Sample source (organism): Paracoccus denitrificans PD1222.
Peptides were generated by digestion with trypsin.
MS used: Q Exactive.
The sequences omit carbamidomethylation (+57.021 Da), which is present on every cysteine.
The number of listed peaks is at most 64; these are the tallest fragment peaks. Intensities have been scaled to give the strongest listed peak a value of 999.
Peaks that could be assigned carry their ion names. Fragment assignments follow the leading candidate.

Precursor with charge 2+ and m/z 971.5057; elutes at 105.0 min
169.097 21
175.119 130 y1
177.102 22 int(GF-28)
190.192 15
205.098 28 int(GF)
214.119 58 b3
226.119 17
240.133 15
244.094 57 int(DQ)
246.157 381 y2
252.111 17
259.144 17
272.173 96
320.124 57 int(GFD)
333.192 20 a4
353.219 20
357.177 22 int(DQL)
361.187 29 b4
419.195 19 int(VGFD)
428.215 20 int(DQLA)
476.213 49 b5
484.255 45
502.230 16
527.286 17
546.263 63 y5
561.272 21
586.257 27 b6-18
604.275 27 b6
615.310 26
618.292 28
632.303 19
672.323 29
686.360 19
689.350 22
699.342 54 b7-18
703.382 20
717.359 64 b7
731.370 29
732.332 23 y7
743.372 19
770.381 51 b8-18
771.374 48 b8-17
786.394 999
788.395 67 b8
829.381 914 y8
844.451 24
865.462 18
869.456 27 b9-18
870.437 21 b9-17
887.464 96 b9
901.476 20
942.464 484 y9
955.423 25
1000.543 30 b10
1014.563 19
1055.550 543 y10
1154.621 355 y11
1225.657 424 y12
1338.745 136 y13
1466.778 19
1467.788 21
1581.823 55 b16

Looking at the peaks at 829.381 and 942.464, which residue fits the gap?
Between the peaks lies a gap of 113.083, matching leucine or isoleucine (L/I), for which the residue mass is 113.084.

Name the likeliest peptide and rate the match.
GVGFDQLAVILPGENADAR (99%)

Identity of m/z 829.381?
The signal at m/z 829.381 corresponds to y8, namely the last 8 residues (PGENADAR), charge 1+.

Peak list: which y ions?
y1, y2, y5, y7, y8, y9, y10, y11, y12 and y13.

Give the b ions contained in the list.
b3, b4, b5, b6, b7, b8, b9, b10 and b16.